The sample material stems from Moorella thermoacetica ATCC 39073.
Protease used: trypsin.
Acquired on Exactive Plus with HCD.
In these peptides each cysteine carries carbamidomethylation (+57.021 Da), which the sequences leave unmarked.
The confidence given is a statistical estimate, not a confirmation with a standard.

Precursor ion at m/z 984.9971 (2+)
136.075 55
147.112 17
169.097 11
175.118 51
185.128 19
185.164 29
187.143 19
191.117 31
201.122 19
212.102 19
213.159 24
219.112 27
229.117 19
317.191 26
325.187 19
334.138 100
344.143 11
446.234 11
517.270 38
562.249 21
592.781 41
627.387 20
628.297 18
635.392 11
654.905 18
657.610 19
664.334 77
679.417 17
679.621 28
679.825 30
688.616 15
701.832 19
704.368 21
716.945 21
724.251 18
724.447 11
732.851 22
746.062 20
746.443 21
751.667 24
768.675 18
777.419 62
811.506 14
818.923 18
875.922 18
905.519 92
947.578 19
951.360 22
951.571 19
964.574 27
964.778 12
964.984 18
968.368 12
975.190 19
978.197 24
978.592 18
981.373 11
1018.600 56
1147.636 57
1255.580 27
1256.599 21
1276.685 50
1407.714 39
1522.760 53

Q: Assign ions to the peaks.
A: y1 +R at 175.118 | y3 +AA at 317.191 | y4 +E at 446.234 | y5 +A at 517.270 | y6 +F at 664.334 | y7 +L at 777.419 | y8 +K at 905.519 | y9 +I at 1018.600 | y10 +E at 1147.636 | y11 +E at 1276.685 | y12 +M at 1407.714 | y12++ at 704.368 | y13 +D at 1522.760 | y15++ +DL at 875.922 | b2 +AF at 219.112 | b3 +D at 334.138 | b5 +LD at 562.249 | b8 +MEE at 951.360 | a2 at 191.117 | DL-CO internal at 201.122 | DL internal at 229.117 | DLD internal at 344.143

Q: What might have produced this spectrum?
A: AFDLDMEEIKLFAEAAR
Estimated confidence: fairly confident

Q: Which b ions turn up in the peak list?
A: b2, b3, b5 and b8.

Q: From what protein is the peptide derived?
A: Uncharacterized protein (Moth_1240, Q2RJ35), residues 10 to 26; it is shared, with other genes numbering 2.

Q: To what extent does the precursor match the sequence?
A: The mass error is +6.8 ppm, as the calculated m/z is 984.9904.

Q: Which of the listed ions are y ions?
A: y1, y3, y4, y5, y6, y7, y8, y9, y10, y11, y12, y13 and y15.